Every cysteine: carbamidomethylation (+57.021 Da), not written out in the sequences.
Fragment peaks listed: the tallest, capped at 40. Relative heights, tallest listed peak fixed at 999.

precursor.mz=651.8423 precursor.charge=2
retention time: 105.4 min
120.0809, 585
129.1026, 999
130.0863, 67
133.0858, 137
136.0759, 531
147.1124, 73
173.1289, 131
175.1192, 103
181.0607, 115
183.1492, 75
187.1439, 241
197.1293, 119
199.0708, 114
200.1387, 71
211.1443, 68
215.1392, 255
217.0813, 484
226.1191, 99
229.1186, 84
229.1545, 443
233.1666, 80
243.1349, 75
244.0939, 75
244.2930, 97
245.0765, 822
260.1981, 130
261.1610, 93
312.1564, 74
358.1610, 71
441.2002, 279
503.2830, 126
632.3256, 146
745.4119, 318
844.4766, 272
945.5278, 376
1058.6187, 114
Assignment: DEITVLENELK (prob. 0.99)
Backbone bonds with an ion: 8 of 10
Order taken from the database: D1-E2, N8-E9
Peak annotations: 129.1026 (y1-H2O) | 245.0765 (b2) | 217.0813 (a2) | 945.5278 (y8) | 745.4119 (y6) | 441.2002 (b4-H2O) | 844.4766 (y7) | 215.1392 (int(IT)) | 187.1439 (int(IT-CO)) | 632.3256 (y5) | 260.1981 (y2) | 503.2830 (y4) | 197.1293 (int(IT-H2O)) | 1058.6187 (y9) | 243.1349 (int(EI)) | 244.0939 (int(EN)) | 147.1124 (y1) | 358.1610 (b3) | 130.0863 (y1-NH3)

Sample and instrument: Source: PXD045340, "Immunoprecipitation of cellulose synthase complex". Biological source: Arabidopsis thaliana. Experimental condition: material: seedlings; genotype: expressing LTi6b-GFP; treatment: control bait LTi6b-GFP; time: 10 days old; extract: GFP-Trap immunoprecipitation, on-bead trypsin digest. Proteins were subjected to digestion with trypsin. Data were collected with HCD fragmentation on Q Exactive.